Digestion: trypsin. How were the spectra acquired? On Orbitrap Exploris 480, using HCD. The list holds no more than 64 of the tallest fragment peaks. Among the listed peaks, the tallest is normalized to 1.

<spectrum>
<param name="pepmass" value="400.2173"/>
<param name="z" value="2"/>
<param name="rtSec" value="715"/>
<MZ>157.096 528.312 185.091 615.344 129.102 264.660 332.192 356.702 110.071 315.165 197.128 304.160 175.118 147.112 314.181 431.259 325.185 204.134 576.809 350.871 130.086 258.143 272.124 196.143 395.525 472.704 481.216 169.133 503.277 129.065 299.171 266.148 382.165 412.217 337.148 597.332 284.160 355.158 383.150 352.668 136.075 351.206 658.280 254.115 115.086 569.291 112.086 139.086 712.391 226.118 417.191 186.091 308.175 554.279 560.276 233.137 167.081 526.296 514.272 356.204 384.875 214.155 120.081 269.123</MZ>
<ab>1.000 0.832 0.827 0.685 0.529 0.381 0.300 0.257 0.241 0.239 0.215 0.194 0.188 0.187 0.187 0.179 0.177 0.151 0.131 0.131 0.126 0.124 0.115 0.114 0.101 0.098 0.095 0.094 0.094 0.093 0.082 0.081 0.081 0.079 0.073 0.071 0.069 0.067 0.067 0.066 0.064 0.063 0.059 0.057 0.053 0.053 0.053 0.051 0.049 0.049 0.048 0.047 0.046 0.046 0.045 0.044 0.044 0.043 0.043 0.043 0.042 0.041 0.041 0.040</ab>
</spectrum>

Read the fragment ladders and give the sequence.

The neutral mass of the precursor (m/z 400.2173, 2+) is 798.420 Da.

From a start of water plus a proton (19.018), the y ions read from the C-terminal end:
y1 147.112: +128.094 = K
y2 204.134: +57.022 = G
y3 332.192: +128.058 = Q
y4 431.259: +99.067 = V
y5 528.312: +97.053 = P
y6 615.344: +87.032 = S
y7 712.391: +97.047 = P
Whole peptide (MH+) minus the last y ion: 87.04 = S

b ions, from the N-terminus, starting at a proton (1.007):
b2 185.091: +184.084 = possibly P + S
b3 272.124: +87.033 = S

Assigned peptide SPSPVQGK, theoretical mass 798.424 Da.

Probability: 99%
Matched peaks: 129.102 [y1-H2O], 130.086 [y1-NH3], 147.112 [y1], 157.096 [a2], 167.081 [b2-H2O], 169.133 [int. PV-CO], 185.091 [b2], 197.128 [int. PV], 204.134 [y2], 254.115 [b3-H2O], 264.660 [y5++], 266.148 [int. SPV-H2O], 272.124 [b3], 284.160 [int. SPV], 299.171 [y6-H2O++], 308.175 [y6++], 314.181 [y3-H2O], 315.165 [y3-NH3], 325.185 [int. PVQ], 332.192 [y3], 356.702 [y7++], 412.217 [int. SPVQ], 431.259 [y4], 528.312 [y5], 597.332 [y6-H2O], 615.344 [y6], 712.391 [y7]